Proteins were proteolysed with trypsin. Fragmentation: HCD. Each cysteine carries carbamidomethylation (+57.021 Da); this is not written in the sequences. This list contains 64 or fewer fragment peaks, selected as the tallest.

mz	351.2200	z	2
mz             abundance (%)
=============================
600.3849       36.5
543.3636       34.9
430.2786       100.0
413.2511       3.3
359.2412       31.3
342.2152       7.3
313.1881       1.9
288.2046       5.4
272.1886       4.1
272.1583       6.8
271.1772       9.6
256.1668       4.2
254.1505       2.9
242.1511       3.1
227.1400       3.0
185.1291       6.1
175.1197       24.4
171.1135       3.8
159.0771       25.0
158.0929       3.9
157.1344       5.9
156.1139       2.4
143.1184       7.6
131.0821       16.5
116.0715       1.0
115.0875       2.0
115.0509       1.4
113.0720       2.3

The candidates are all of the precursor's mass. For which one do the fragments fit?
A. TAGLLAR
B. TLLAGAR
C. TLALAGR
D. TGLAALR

Option D. b and y ions with a match: 3 for A, 2 for B, 2 for C and 9 for D.

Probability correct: 95%
Marked peaks: 131.0821 a2, 143.1184 internal-GL-CO, 157.1344 internal-LA-CO, 158.0929 y1-NH3, 159.0771 b2, 171.1135 internal-GL, 175.1197 y1, 185.1291 internal-LA, 242.1511 internal-GLA, 254.1505 b3-H2O, 256.1668 internal-LAA, 271.1772 y2-NH3, 272.1583 b3, 272.1886 y5²⁺, 288.2046 y2, 313.1881 internal-GLAA, 342.2152 prec-H2O²⁺, 359.2412 y3, 413.2511 y4-NH3, 430.2786 y4, 543.3636 y5, 600.3849 y6